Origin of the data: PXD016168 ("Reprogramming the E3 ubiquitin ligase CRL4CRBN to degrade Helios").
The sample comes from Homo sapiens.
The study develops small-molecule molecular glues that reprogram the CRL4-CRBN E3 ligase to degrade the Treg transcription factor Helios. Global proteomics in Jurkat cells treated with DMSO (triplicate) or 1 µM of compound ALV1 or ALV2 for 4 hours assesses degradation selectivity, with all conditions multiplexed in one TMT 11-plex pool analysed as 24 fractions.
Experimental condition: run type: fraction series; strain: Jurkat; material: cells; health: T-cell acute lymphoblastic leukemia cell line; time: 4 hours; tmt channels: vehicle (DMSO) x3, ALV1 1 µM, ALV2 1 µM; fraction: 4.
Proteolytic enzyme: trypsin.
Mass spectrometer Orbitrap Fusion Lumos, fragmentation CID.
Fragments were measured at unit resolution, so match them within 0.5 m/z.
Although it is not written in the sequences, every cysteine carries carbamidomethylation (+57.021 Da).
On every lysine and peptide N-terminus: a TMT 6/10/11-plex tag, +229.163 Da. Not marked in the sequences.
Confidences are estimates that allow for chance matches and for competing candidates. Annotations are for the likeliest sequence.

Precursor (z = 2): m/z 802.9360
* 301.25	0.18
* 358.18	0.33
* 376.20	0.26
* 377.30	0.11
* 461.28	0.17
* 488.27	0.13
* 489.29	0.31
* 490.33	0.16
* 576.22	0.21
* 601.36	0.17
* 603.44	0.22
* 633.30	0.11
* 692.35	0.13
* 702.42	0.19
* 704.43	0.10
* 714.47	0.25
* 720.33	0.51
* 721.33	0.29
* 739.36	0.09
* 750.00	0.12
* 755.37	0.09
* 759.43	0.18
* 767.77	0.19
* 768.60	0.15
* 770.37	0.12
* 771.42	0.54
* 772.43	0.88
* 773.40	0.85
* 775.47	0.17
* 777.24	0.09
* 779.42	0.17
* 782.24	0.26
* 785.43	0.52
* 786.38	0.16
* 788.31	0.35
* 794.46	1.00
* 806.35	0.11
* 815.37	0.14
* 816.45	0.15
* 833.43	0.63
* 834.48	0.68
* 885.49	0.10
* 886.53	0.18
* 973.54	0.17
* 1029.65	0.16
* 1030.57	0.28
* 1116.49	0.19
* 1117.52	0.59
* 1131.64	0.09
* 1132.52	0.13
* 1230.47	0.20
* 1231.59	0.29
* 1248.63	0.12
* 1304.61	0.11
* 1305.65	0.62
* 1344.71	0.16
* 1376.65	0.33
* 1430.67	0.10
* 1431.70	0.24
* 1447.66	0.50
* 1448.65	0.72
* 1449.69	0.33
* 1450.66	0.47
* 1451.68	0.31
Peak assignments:
mz,ion
772.43,y(8)
885.49,y(9) +L
1029.65,y(11) +GS
1116.49,y(12) +S
1304.61,y(14) +GM
301.25,b(1) +A
358.18,b(2) +G
489.29,b(3) +M
576.22,b(4) +S
633.30,b(5) +G
720.33,b(6) +S
833.43,b(7) +L
1131.64,b(11)
1430.67,b(14) +VIS
601.36,y(6)-NH3
755.37,y(8)-NH3
702.42,b(6)-H2O
815.37,b(7)-H2O
461.28,a(3)
692.35,a(6)
721.33,b(6) M+1
Proposed peptide: AGMSGSLPGGSVISR, probability 0.99
PTMs: only the fixed ones
Formula: C64[13C]4H118N19[15N]O22S
Monoisotopic mass: 1603.8555 Da
Precursor mass error: +1.2 ppm
Cleavages seen: 9 of 14
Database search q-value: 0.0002
Species: Homo sapiens
Precursor neutral mass: 1603.857 Da